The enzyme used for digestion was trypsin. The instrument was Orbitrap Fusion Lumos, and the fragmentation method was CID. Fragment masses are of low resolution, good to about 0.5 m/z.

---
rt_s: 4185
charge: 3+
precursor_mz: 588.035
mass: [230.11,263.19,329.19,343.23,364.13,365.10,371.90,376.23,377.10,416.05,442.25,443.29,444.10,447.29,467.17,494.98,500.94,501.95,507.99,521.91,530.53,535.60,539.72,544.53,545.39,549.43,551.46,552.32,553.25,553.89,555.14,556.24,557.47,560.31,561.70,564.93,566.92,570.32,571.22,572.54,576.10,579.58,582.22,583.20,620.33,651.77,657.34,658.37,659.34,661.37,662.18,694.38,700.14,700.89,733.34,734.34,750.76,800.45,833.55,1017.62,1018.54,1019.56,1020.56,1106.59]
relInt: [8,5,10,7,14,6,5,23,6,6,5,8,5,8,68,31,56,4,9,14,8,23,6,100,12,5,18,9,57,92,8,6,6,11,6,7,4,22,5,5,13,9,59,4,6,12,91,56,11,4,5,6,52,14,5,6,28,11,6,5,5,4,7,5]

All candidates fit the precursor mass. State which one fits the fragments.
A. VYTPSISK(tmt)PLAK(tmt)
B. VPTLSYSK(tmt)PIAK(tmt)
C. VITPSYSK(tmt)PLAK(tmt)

Candidate A, VYTPSISK(tmt)PLAK(tmt).

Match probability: 99%
Marked peaks: 544.53 -> b8-H2O(2+) | 657.34 -> y4 | 467.17 -> y9(3+) | 582.22 -> prec-H2O(3+) | 553.25 -> b8(2+) | 500.94 -> y10(3+) | 700.14 -> y9(2+) | 750.76 -> y10(2+) | 376.23 -> y1 | 551.46 -> y6(2+) | 364.13 -> b3 | 651.77 -> y8(2+) | 560.31 -> y3 | 329.19 -> y4(2+) | 507.99 -> y5(2+) | 443.29 -> b4-H2O | 447.29 -> y2 | 377.10 -> y1+i | 263.19 -> b2 | 661.37 -> b6